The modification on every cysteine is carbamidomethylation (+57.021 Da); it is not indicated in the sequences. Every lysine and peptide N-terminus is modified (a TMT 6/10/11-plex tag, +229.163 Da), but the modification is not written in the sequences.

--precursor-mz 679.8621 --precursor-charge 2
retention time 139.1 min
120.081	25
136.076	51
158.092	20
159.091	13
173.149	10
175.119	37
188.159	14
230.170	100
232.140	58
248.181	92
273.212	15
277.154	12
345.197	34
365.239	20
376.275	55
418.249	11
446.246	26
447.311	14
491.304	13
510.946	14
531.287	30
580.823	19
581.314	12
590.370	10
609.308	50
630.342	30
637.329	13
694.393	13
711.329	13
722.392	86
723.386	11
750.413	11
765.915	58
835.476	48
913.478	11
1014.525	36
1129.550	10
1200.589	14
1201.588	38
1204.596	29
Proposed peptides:
* DTYLLYEGR (0.99)
Modified residues: only the fixed ones | Elemental formula: C59[13C]4H96N13[15N]O19 | Mass error: +1.2 ppm | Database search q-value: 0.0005 | Measured neutral mass: 1357.710 Da
Ions assigned:
175.119 y1
232.140 y2
637.329 y5
750.413 y6
913.478 y7
1014.525 y8
345.197 b1
446.246 b2
609.308 b3
722.392 b4
835.476 b5
158.092 y1-NH3
418.249 a2
581.314 a3
694.393 a4
277.154 int. YL
136.076 Imm-Y
230.170 whole tag

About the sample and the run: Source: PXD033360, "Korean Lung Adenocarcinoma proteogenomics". Sample organism: Homo sapiens. Recorded for this sample: material: lung tissue; clinical group: never-smoker lung adenocarcinoma without EGFR or ALK alteration; extract: tryptic peptides, high-pH reversed-phase fraction, global proteome; fraction: 7. Proteins were digested with trypsin. Fragmentation was carried out by HCD, with Q Exactive as the instrument.